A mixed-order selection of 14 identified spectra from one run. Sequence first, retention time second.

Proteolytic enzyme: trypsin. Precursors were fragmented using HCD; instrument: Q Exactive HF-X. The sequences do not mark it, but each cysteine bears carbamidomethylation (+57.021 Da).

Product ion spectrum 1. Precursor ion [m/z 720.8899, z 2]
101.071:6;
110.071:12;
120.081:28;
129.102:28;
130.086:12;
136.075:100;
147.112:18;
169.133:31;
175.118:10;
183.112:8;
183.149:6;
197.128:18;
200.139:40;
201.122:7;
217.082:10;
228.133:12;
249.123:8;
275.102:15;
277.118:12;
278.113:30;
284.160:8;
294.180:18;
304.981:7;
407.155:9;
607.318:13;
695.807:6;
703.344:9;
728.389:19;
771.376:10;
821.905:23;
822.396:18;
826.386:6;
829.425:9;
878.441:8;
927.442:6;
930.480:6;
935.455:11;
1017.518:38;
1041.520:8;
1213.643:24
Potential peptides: {"NLPVSTTPDDILR": "99%"}
Assignments:
y1	175.12
a2	200.14
b2	228.13
internal PVS	284.16
y11++	607.32
y6	728.39
y7	829.43
y8	930.48
y9	1017.52
y11	1213.64
Recorded at 67.1 min

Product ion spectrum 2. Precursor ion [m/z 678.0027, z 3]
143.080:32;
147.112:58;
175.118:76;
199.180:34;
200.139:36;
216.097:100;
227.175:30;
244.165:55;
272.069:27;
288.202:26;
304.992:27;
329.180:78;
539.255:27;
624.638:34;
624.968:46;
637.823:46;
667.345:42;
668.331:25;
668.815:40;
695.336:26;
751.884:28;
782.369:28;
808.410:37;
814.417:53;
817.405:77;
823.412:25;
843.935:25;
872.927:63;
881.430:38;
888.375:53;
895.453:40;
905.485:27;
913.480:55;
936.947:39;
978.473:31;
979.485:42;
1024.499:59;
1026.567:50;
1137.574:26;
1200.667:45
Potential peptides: {"AAQQMLDHLELDKNSYR": "99%"}
Assignments:
b2	143.08
y1	175.12
y4	539.26
y10++	637.82
y5	667.35
y11++	695.34
y12++	751.88
y6	782.37
y13-H2O++	808.41
y13++	817.41
y14-NH3++	872.93
y14++	881.43
y7	895.45
y15-NH3++	936.95
y8	1024.50
y9	1137.57
Recorded at 55.7 min

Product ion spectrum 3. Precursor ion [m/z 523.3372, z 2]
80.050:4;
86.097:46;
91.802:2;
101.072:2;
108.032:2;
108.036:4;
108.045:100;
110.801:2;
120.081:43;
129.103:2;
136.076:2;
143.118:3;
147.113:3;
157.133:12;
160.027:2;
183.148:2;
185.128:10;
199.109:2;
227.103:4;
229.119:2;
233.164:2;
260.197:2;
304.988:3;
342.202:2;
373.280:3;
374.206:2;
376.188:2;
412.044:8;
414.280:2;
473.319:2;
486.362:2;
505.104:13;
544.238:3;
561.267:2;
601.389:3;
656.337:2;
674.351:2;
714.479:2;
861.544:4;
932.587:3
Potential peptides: {"IAFLDILLK": "99%"}
Assignments:
immonium L/I	86.10
immonium F	120.08
y1-H2O	129.10
y1	147.11
a2	157.13
b2	185.13
internal LD	229.12
y2	260.20
internal LDI	342.20
y3	373.28
internal FLD	376.19
y4	486.36
y5	601.39
y6	714.48
y7	861.54
y8	932.59
Recorded at 95.6 min

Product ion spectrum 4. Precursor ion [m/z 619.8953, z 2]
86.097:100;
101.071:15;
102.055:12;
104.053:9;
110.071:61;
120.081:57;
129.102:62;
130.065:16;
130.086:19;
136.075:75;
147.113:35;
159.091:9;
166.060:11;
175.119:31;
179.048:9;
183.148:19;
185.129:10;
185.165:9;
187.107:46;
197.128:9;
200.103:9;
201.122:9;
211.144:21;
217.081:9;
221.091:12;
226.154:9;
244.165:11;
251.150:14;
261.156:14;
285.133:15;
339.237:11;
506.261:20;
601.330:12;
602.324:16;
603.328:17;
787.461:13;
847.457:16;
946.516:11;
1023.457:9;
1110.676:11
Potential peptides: {"KPIITILAQNK": "99%"}
Assignments:
immonium L/I	86.10
immonium Q	101.07
y1-H2O	129.10
y1-NH3	130.09
y1	147.11
b2	226.15
y2	261.16
b3	339.24
y7	787.46
y10	1110.68
Recorded at 57.1 min

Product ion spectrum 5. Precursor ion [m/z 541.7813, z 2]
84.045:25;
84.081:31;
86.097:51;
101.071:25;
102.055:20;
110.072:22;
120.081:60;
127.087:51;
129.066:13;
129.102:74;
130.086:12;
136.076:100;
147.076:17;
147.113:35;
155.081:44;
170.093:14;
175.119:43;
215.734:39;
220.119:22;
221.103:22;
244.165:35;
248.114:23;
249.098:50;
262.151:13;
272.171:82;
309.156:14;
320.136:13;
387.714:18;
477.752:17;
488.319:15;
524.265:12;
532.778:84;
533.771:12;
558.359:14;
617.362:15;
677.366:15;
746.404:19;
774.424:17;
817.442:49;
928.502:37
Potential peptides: {"QHAEELLSR": "99%"}
Assignments:
immonium E-H2O	84.05
immonium L/I	86.10
a1	101.07
immonium E	102.06
immonium H	110.07
y1	175.12
b2-H2O	248.11
b2-NH3	249.10
y2	262.15
b3-NH3	320.14
y8++	477.75
y4	488.32
precursor-H2O++	532.78
y5	617.36
y6	746.40
y7	817.44
Recorded at 32.3 min

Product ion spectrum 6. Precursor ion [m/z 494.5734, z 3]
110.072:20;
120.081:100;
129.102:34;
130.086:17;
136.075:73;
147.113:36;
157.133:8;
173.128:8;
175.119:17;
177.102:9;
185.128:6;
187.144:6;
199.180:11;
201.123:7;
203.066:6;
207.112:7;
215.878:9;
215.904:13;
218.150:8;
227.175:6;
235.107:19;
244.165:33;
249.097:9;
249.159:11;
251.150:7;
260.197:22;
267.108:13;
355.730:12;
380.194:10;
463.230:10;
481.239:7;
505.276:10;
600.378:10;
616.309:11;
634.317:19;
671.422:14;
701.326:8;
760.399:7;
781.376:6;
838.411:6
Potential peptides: {"EHITYGFENFPK": "99%"}
Assignments:
immonium H	110.07
immonium F	120.08
y1-H2O	129.10
y1-NH3	130.09
immonium Y	136.08
y1	147.11
y2	244.17
b2-H2O	249.10
internal HI	251.15
b2	267.11
b3	380.19
b4-H2O	463.23
b4	481.24
y4	505.28
y5-H2O	616.31
y5	634.32
b6	701.33
y7	838.41
Recorded at 59.3 min

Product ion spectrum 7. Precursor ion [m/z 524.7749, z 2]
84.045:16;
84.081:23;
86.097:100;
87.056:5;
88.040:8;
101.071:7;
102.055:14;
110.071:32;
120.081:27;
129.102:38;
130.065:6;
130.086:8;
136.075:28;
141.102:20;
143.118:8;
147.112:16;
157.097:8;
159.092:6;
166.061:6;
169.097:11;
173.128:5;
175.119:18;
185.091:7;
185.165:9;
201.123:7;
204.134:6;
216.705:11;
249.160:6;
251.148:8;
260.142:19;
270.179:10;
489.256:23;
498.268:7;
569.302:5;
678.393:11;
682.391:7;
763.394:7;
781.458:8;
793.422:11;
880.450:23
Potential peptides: {"APSDGSFLVR": "99%"}
Assignments:
immonium L/I	86.10
immonium D	88.04
immonium F	120.08
a2	141.10
internal PS-CO	157.10
b2	169.10
y1	175.12
internal PS	185.09
y9++	489.26
y6	678.39
y7	793.42
y8	880.45
Recorded at 50.0 min

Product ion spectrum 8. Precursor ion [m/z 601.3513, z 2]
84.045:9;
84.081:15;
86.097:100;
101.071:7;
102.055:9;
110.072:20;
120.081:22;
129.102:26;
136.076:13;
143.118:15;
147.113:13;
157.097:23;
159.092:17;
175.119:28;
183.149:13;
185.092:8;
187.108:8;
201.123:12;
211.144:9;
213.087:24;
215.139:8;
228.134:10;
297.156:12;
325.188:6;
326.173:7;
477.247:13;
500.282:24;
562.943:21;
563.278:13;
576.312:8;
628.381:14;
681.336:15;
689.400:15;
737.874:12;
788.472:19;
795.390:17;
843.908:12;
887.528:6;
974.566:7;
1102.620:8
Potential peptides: {"VGASVVLVSGWK": "99%"}
Assignments:
immonium K-NH3	84.08
immonium L/I	86.10
a2	129.10
y1	147.11
b2	157.10
immonium W	159.09
internal SV	187.11
b3	228.13
b4-H2O	297.16
y4	477.25
y5	576.31
y6	689.40
y7	788.47
y8	887.53
y9	974.57
y11	1102.62
Recorded at 68.7 min

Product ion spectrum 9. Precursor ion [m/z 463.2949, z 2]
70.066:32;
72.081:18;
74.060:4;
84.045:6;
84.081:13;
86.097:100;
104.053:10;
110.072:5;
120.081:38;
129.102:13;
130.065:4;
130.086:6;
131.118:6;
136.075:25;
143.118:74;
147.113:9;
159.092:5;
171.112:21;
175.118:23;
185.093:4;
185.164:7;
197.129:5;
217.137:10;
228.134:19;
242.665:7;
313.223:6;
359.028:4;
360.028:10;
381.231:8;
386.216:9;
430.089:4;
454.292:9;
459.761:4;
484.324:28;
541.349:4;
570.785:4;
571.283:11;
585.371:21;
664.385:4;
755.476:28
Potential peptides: {"GLGLTPVLR": "98%"}
Assignments:
immonium P	70.07
immonium V	72.08
immonium T	74.06
immonium L/I	86.10
a2	143.12
b2	171.11
y1	175.12
internal PV	197.13
b3	228.13
y4++	242.67
precursor-H2O++	454.29
y4	484.32
y5	585.37
y7	755.48
Recorded at 64.8 min

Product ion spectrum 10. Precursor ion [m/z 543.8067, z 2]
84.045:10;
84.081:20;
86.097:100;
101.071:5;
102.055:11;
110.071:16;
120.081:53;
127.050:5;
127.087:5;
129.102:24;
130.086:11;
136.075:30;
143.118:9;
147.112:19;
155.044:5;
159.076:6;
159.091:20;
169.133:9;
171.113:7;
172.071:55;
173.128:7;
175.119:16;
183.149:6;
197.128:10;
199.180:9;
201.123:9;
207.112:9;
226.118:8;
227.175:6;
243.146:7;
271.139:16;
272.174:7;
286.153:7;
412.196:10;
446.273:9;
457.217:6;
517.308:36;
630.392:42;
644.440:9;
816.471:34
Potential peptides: {"GNVWIAAVTR": "99%"}
Assignments:
immonium L/I	86.10
internal AV-CO	143.12
b2-NH3	155.04
immonium W	159.09
internal AV	171.11
b2	172.07
internal VT-CO	173.13
y1	175.12
internal VT	201.12
a3	243.15
b3	271.14
internal VW	286.15
y4	446.27
b4	457.22
y5	517.31
y6	630.39
y7	816.47
Recorded at 63.4 min

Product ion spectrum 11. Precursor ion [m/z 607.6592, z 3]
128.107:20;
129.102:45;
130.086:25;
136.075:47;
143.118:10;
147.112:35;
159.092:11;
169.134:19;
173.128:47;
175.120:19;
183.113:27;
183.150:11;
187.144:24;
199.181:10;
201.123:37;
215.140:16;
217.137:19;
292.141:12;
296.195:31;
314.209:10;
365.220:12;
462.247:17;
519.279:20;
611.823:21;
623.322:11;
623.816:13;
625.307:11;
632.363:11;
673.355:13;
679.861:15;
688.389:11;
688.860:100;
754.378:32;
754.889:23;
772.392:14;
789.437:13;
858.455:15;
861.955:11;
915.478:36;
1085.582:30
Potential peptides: {"VTLMPGHGIGPEISDAVK": "99%"}
Assignments:
y1-H2O	129.10
y1-NH3	130.09
y1	147.11
a2	173.13
b2-H2O	183.11
internal TL-CO	187.14
b2	201.12
internal TL	215.14
internal PGH	292.14
b3-H2O	296.20
b3	314.21
internal PGHGI	462.25
y5	519.28
y12++	611.82
y6	632.36
y14-H2O++	679.86
y14++	688.86
y15++	754.38
y8	858.46
y9	915.48
y11	1085.58
Recorded at 66.2 min

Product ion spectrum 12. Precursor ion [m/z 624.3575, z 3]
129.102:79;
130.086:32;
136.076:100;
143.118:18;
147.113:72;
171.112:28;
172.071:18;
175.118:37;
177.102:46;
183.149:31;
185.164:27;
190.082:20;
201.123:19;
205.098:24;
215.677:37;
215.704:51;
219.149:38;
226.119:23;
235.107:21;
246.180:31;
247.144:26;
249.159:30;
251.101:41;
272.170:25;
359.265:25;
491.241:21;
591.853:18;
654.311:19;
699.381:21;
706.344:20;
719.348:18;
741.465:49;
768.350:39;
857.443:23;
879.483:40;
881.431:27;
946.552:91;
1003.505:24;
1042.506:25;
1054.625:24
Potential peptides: {"LGNQYIQANKPWVLVK": "99%"}
Assignments:
y1-H2O	129.10
y1-NH3	130.09
immonium Y	136.08
a2	143.12
y1	147.11
b2	171.11
y2	246.18
y3	359.27
y10++	591.85
y6	741.47
y15++	879.48
Recorded at 67.3 min

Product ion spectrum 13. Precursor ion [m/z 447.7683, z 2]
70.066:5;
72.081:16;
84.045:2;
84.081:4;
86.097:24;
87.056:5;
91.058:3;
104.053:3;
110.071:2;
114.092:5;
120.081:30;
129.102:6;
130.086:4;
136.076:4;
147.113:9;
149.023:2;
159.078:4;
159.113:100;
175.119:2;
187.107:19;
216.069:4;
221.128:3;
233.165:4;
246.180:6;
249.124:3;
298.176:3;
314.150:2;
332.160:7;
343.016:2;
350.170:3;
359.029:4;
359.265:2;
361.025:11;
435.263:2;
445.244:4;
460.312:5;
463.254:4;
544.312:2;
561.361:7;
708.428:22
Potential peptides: {"SVFTTLVK": "99%"}
Assignments:
immonium V	72.08
immonium K-NH3	84.08
immonium L/I	86.10
immonium F	120.08
y1-H2O	129.10
y1-NH3	130.09
y1	147.11
a2	159.11
b2	187.11
internal FT-CO	221.13
y2	246.18
internal FT	249.12
internal FTT-H2O	332.16
internal FTT	350.17
y3	359.27
y4	460.31
internal FTTL	463.25
y5	561.36
y6	708.43
Recorded at 61.6 min

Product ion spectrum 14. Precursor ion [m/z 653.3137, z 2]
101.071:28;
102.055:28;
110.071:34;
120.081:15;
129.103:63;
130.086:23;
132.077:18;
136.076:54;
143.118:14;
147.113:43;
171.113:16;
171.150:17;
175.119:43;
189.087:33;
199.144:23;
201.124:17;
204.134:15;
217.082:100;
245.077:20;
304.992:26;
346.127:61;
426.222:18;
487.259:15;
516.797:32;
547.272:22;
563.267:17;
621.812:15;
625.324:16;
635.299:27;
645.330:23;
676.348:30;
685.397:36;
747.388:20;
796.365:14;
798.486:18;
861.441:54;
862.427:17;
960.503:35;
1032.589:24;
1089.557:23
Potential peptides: {"TDEVNALETEGK": "99%"}
Assignments:
immonium E	102.06
y1-H2O	129.10
y1-NH3	130.09
y1	147.11
a2	189.09
y2	204.13
b2	217.08
b3	346.13
y5	563.27
y6	676.35
y7	747.39
y8	861.44
y9	960.50
y10	1089.56
Recorded at 40.6 min